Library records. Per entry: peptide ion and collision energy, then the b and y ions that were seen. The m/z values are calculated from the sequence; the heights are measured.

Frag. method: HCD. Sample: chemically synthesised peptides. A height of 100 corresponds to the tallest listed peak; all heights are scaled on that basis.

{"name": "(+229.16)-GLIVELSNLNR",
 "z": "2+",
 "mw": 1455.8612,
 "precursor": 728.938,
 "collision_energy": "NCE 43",
 "peaks": [[175.12, 84, "y1"], [287.19, 87, "b1"], [289.16, 16, "y2"], [400.28, 100, "b2"], [402.25, 11, "y3"], [513.36, 72, "b3"], [516.29, 7, "y4"], [529.30, 1, "y9(2+)"], [603.32, 8, "y5"], [612.43, 41, "b4"], [716.40, 22, "y6"], [741.47, 57, "b5"], [845.45, 9, "y7"], [854.55, 12, "b6"], [941.59, 8, "b7"], [944.52, 13, "y8"], [1055.63, 6, "b8"], [1057.60, 9, "y9"], [1170.68, 3, "y10"]]}

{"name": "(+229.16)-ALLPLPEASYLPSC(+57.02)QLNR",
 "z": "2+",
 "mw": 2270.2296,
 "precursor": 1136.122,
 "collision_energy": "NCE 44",
 "peaks": [[175.12, 10, "y1"], [289.16, 2, "y2"], [301.21, 100, "b1"], [402.25, 1, "y3"], [414.29, 68, "b2"], [527.38, 25, "b3"], [530.30, 1, "y4"], [624.43, 2, "b4"], [690.34, 1, "y5"], [737.51, 4, "b5"], [874.42, 6, "y7"], [987.50, 1, "y8"], [1237.60, 1, "y10"], [1308.64, 2, "y11"], [1534.73, 1, "y13"]]}

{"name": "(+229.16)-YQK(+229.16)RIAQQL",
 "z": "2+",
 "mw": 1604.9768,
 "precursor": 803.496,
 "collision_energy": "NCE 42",
 "peaks": [[132.10, 8, "y1"], [260.16, 16, "y2"], [393.23, 96, "b1"], [517.83, 88, "b4(2+)"], [521.29, 65, "b2"], [574.37, 24, "b5(2+)"], [609.89, 91, "b6(2+)"], [673.92, 100, "b7(2+)"], [728.44, 26, "y6"], [737.95, 28, "b8(2+)"], [878.55, 20, "b3"], [1034.65, 12, "b4"], [1085.70, 24, "y7"], [1147.74, 13, "b5"], [1213.76, 28, "y8"]]}

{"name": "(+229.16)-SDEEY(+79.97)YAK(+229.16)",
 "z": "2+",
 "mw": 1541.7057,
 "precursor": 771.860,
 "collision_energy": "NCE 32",
 "peaks": [[317.20, 26, "b1"], [376.28, 78, "y1"], [432.23, 100, "b2"], [447.31, 31, "y2"], [561.27, 34, "b3"], [610.38, 25, "y3"], [690.31, 30, "b4"], [853.41, 21, "y4"], [933.34, 17, "b5"], [982.45, 8, "y5"], [1096.41, 16, "b6"], [1111.49, 9, "y6"], [1167.44, 10, "b7"], [1226.52, 9, "y7"]]}

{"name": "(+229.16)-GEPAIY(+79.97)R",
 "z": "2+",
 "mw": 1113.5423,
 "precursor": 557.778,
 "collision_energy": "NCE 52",
 "peaks": [[175.12, 82, "y1"], [287.19, 38, "b1"], [416.23, 100, "b2"], [418.15, 16, "y2"], [513.29, 41, "b3"], [531.23, 6, "y3"], [584.32, 48, "b4"], [602.27, 5, "y4"], [697.41, 1, "b5"], [699.32, 21, "y5"]]}

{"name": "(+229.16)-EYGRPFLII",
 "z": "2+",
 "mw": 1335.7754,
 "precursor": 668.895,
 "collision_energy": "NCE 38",
 "peaks": [[132.10, 13, "y1"], [245.19, 35, "y2"], [358.27, 4, "y3"], [359.21, 66, "b1"], [368.20, 53, "b4(2+)"], [408.26, 8, "y7(2+)"], [416.73, 6, "b5(2+)"], [490.26, 34, "b6(2+)"], [522.28, 24, "b2"], [546.81, 100, "b7(2+)"], [579.30, 19, "b3"], [602.39, 11, "y5"], [603.35, 78, "b8(2+)"], [735.40, 16, "b4"], [978.58, 53, "y8"], [1092.60, 13, "b7"], [1205.69, 4, "b8"]]}

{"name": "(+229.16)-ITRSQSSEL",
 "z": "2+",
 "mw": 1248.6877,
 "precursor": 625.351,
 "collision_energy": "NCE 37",
 "peaks": [[132.10, 13, "y1"], [261.14, 4, "y2"], [343.25, 23, "b1"], [344.22, 13, "b4(2+)"], [348.18, 4, "y3"], [408.25, 13, "b5(2+)"], [435.21, 2, "y4"], [444.30, 10, "b2"], [451.77, 13, "b6(2+)"], [495.28, 21, "b7(2+)"], [559.80, 100, "b8(2+)"], [563.27, 1, "y5"], [600.40, 4, "b3"], [650.30, 1, "y6"], [687.44, 7, "b4"], [806.40, 4, "y7"], [815.49, 2, "b5"], [902.53, 2, "b6"], [907.45, 21, "y8"], [989.56, 2, "b7"], [1118.60, 3, "b8"]]}

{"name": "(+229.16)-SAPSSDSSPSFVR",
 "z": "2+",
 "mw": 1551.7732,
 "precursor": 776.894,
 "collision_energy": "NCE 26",
 "peaks": [[175.12, 37, "y1"], [274.19, 3, "y2"], [317.20, 35, "b1"], [388.24, 97, "b2"], [421.26, 2, "y3"], [485.29, 2, "b3"], [572.32, 4, "b4"], [583.28, 5, "y11(2+)"], [605.34, 9, "y5"], [618.80, 5, "y12(2+)"], [692.37, 5, "y6"], [774.38, 96, "b6"], [779.40, 100, "y7"], [861.42, 6, "b7"], [894.43, 3, "y8"], [948.45, 22, "b8"], [981.46, 3, "y9"], [1068.50, 2, "y10"], [1165.55, 59, "y11"], [1236.59, 14, "y12"], [1378.67, 14, "b12"]]}

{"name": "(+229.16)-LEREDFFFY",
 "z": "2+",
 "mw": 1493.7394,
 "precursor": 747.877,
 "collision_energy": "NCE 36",
 "peaks": [[182.08, 10, "y1"], [329.15, 13, "y2"], [343.25, 6, "b1"], [379.22, 3, "b4(2+)"], [436.74, 100, "b5(2+)"], [472.30, 9, "b2"], [510.27, 18, "b6(2+)"], [583.81, 29, "b7(2+)"], [628.40, 7, "b3"], [657.34, 17, "b8(2+)"], [757.44, 2, "b4"], [872.47, 19, "b5"], [1019.54, 13, "b6"], [1023.46, 5, "y7"], [1152.50, 4, "y8"], [1166.60, 13, "b7"], [1313.67, 2, "b8"]]}

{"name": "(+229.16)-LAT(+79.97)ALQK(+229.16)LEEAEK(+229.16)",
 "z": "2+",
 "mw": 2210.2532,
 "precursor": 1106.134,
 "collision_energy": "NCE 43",
 "peaks": [[343.25, 100, "b1"], [376.28, 81, "y1"], [414.29, 47, "b2"], [505.32, 27, "y2"], [576.36, 45, "y3"], [652.89, 8, "y7(2+)"], [705.40, 29, "y4"], [808.98, 12, "y10(2+)"], [834.44, 14, "y5"], [947.52, 27, "y6"]]}